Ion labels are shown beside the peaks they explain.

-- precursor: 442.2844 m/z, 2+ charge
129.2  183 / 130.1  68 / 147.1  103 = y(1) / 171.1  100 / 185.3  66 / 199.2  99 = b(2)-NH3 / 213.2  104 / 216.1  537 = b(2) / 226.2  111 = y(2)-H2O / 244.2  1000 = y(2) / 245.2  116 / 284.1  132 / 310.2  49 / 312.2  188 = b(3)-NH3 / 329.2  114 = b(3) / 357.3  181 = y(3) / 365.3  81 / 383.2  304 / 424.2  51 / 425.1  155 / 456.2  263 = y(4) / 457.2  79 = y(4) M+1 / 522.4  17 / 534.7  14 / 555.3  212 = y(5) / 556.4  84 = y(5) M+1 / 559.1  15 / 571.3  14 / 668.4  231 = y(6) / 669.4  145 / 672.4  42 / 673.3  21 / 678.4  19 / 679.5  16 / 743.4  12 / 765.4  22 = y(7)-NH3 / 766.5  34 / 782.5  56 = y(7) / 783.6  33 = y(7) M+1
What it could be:
  TNLVVLPK [0.99]
Chemical formula: C41H74N10O11
Precursor mass error: +0.4 ppm
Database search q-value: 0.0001
Residues the ladder does not order: none

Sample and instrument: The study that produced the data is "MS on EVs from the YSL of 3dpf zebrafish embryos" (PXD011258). The sample was prepared from Danio rerio. Sample details: material: extracellular vesicles. Peptides were produced with trypsin as the protease. Instrument = LTQ Orbitrap; fragmentation = HCD. Fragments were measured at unit resolution, so match them within 0.5 m/z.